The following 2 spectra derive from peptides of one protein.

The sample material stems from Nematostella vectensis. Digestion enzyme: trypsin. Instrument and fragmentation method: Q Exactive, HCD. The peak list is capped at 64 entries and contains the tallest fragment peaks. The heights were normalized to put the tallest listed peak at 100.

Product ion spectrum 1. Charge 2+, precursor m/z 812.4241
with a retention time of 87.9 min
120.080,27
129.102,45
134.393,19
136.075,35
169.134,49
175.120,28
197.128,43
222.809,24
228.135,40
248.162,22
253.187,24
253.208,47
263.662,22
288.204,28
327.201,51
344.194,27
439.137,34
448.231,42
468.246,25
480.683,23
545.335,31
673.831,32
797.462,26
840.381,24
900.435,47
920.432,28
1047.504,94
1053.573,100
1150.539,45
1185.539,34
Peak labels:
- 120.080: immonium F
- 175.120: y1
- 228.135: b2
- 327.201: b3
- 448.231: y3
- 900.435: y7
- 1047.504: y8
Best match: LNVLHFHLSDLC(+57.02)R (prob. 0.99)

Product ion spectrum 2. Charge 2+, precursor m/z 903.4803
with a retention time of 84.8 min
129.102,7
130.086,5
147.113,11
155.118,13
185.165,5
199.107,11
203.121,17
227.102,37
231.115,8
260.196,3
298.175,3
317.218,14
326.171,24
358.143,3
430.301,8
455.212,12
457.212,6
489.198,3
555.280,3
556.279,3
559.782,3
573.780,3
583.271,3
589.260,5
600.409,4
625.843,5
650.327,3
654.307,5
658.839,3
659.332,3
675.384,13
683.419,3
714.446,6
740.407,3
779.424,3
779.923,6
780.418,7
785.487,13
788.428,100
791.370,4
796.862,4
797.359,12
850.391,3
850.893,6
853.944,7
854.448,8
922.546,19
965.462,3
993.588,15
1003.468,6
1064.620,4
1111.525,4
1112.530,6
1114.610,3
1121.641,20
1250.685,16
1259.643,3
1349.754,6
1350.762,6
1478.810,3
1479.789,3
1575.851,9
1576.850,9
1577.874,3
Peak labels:
- 129.102: y1-H2O
- 130.086: y1-NH3
- 147.113: y1
- 199.107: int(PE-CO)
- 203.121: a2
- 227.102: int(PE)
- 231.115: b2
- 260.196: y2
- 317.218: y3
- 326.171: int(PEV)
- 358.143: int(MPE)
- 430.301: y4
- 455.212: int(PEVE)
- 457.212: b4
- 556.279: b5
- 583.271: int(PEVEGA)
- 600.409: y6
- 625.843: y13^2+
- 675.384: y14^2+
- 714.446: y7
- 779.424: y16-H2O^2+
- 779.923: y16-NH3^2+
- 780.418: y16-NH3^2+ 13C
- 785.487: y8
- 788.428: y16^2+
- 853.944: y17^2+
- 854.448: y17^2+ 13C
- 922.546: y9
- 993.588: y10
- 1003.468: b10-H2O
- 1064.620: y11
- 1121.641: y12
- 1250.685: y13
- 1349.754: y14
- 1350.762: y14 13C
- 1478.810: y15
- 1575.851: y16
- 1576.850: y16 13C
Best match: VMPEVEGAAHANGLLGLK (prob. 0.99)

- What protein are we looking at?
  Beta-hexosaminidase (NEMVEDRAFT_v1g248668, A7T3N0).

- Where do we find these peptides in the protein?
  LNVLHFHLSDLCR (196-208), VMPEVEGAAHANGLLGLK (246-263).

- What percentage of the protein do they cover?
  In residues: 31 of 525, or 6%.